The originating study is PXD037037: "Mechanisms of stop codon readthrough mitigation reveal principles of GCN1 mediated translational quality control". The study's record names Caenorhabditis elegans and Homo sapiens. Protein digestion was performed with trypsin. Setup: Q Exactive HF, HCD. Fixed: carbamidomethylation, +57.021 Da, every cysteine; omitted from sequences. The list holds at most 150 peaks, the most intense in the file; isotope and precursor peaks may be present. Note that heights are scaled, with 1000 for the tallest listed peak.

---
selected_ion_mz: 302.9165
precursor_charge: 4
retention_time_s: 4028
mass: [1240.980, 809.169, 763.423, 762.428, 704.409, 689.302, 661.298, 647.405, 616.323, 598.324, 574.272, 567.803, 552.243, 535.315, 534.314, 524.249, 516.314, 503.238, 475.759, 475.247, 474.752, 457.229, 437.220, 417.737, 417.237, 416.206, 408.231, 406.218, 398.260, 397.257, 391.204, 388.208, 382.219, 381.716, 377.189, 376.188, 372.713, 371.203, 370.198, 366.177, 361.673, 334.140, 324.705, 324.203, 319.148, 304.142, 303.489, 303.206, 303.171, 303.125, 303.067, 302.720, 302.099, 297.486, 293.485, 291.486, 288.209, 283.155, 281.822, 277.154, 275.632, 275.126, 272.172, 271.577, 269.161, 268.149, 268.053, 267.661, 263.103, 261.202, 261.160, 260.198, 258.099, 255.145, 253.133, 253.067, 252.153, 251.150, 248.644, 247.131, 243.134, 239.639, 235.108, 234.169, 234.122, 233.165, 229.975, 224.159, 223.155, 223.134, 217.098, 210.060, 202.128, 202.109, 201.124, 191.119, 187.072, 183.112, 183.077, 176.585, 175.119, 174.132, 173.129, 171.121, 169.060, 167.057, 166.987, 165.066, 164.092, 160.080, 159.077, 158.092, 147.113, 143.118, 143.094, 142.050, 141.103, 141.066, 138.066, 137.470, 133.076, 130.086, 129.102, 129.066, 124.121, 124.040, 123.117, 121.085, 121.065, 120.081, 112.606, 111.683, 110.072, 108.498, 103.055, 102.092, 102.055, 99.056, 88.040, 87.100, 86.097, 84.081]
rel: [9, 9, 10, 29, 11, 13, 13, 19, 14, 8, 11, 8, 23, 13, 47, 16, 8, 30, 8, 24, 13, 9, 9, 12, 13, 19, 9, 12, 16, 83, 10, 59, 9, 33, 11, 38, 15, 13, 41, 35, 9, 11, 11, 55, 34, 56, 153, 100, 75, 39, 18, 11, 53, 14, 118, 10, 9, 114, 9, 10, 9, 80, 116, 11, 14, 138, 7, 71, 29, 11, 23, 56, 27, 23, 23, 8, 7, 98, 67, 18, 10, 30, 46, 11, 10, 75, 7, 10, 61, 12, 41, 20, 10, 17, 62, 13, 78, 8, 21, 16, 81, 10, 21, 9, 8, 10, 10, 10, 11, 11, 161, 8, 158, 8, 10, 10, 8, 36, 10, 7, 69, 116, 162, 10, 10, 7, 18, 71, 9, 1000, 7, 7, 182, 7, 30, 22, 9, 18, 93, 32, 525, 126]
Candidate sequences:
* LFDADLHHIK (99%)
Formula: C56H85N15O15 | Monoisotopic mass: 1207.6350 Da | Precursor error: +1.6 ppm | Source protein: Peptidase M3A/M3B catalytic domain-containing protein (eelo-2, O62512) | Protein positions: 158-167 | Order taken from the database: L1-F2
Identified fragments: F immonium (120.081); L/I immonium (86.097); H immonium (110.072); y1-H2O (129.102); internal-DA-CO (159.077); y1 (147.113); K-NH3 immonium (84.081); y1-NH3 (130.086); internal-LH (251.150); D immonium (88.040); y3 (397.257); internal-HH (275.126); internal-DA (187.072); a2 (233.165); y4++ (267.661); F immonium isotope (121.085); internal-LH-CO (223.155); internal-LHH (388.208); y2 (260.198); y5++ (324.203); internal-DAD (302.099); y4 (534.314); internal-FD-CO (235.108); b3 (376.188); internal-DLH (366.177); y6++ (381.716); L/I immonium isotope (87.100); internal-DLHH (503.238); internal-FD (263.103); y6 (762.428); b2 (261.160); y5 (647.405); internal-HH-CO (247.131); y3 isotope (398.260); y6-H2O++ (372.713); y7++ (417.237); y8++ (474.752); y4 isotope (535.315); y7++ isotope (417.737); internal-FDA (334.140); a2 isotope (234.169); b3 isotope (377.189); y2 isotope (261.202); y5++ isotope (324.705); internal-DA-CO isotope (160.080); internal-LH-CO isotope (224.159); y6++ isotope (382.219); y7-H2O++ (408.231); internal-LH isotope (252.153)